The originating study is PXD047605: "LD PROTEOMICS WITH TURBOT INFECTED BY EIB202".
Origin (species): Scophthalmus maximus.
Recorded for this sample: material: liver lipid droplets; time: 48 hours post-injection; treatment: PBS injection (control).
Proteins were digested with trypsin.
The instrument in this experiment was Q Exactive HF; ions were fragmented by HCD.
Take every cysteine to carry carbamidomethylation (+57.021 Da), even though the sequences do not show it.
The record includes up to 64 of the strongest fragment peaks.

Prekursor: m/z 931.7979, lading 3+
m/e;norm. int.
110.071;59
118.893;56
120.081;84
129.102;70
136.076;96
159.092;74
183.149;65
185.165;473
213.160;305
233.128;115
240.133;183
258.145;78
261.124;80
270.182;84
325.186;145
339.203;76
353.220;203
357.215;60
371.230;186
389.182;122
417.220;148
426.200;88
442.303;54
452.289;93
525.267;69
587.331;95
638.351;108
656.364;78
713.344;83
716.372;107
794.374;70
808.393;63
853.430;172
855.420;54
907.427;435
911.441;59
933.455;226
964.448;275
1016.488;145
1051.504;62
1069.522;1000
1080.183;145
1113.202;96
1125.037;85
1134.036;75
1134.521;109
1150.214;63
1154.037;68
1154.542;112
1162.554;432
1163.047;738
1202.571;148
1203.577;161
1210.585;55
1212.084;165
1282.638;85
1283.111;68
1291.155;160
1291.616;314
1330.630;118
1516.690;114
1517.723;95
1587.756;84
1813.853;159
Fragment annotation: 1069.52: y18^2+, 1163.05: y20^2+ M+1, 185.17: a2, 907.43: y15^2+, 1162.55: y20^2+, 213.16: b2, 964.45: y16^2+, 353.22: b4-18, 371.23: b4, 240.13: int. VGT-18, 853.43: y8, 1212.08: y21^2+, 1203.58: y21-17^2+, 1813.85: y15, 417.22: y4, 1202.57: y10, 325.19: int. PIN, 1016.49: y9, 1330.63: y11, 1154.54: y20-17^2+ M+1, 638.35: b7-18, 716.37: y7, 136.08: Imm-Y, 587.33: y6, 452.29: b5-18, 1125.04: y19-18^2+, 270.18: b3, 1587.76: y13, 258.15: int. VGT, 656.36: b7, 1134.04: y19^2+, 159.09: Imm-W, 794.37: y13^2+, 1154.04: y20-17^2+, 357.22: int. VGTV, 110.07: Imm-H
Interpretation: IVGTVGEPINPEAWQWYHEAVGQGR
Confidence: 99%
PTMs: none | Molecular formula: C127H185N35O37 | Calculated monoisotopic mass: 2792.3671 Da | Error: +1.7 ppm | Explained intensity: 72% | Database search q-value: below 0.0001 | Observed mass: 2792.372 Da | Stretches of unproven order: I1-V2, P8-I9, P11-E12, A13-W14, A20-V21, G22-R25